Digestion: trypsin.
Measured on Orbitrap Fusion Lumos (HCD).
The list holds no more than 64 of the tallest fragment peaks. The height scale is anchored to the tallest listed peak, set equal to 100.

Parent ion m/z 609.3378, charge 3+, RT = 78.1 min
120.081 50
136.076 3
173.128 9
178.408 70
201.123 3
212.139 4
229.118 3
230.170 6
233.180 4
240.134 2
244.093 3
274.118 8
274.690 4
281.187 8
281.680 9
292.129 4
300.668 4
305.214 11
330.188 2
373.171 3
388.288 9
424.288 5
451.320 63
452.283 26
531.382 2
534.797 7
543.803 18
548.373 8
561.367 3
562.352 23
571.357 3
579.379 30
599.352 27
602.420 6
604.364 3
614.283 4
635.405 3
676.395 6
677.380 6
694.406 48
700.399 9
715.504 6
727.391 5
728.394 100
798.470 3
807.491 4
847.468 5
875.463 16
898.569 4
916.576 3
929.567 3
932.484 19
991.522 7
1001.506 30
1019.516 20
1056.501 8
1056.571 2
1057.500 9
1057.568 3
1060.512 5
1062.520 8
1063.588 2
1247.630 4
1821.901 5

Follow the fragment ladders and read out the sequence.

Neutral mass 1824.992 Da (precursor m/z 609.3378, 3+).

y ladder, starting at 19.018 for water plus a proton, read from the C-terminus:
y1 451.320: +432.302 = K(+304.21)
y2 579.379: +128.059 = Q
y3 694.406: +115.027 = D
y4 807.491: +113.085 = L/I
From the final y ion to the whole peptide (MH+): 1018.51 = a gap, not read here

Reading the b ions from the N-terminus, with a proton (1.007) as the start:
b1 452.283: +451.276 = F with the terminal +304.21
b2 599.352: +147.069 = F
b3 728.394: +129.042 = E
b4 875.463: +147.069 = F
b5 932.484: +57.021 = G
b6 1019.516: +87.032 = S
b8 1247.630: +228.114 = a gap that may be D + L/I, or E + V (this step gives no order)
From: last b ion; to: whole peptide (MH+ - H2O); difference: 560.36 = a gap that may be K(+304.21) + Q (this step gives no order)

Assigned peptide (+304.21)-FFEFGSLDQK(+304.21), theoretical mass 1824.991 Da. Caveat: nothing in these steps tells L from I.

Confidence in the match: high
Ion assignments:
ion	m/z
Imm-F	120.081
int(SL-CO)	173.128
int(SL)	201.123
int(LD)	229.118
int(DQ)	244.093
int(FGS-H2O)	274.118
y2-NH3^2+	281.680
int(FGS)	292.129
cleaved tag	305.214
int(GSLD)	373.171
a1	424.288
y1	451.320
b1	452.283
y2-H2O	561.367
y2-NH3	562.352
a2	571.357
y2	579.379
b2	599.352
y3-H2O	676.395
y3-NH3	677.380
y3	694.406
a3	700.399
b3	728.394
y4	807.491
a4	847.468
b4	875.463
b5	932.484
a6	991.522
b6-H2O	1001.506
b6	1019.516
b8	1247.630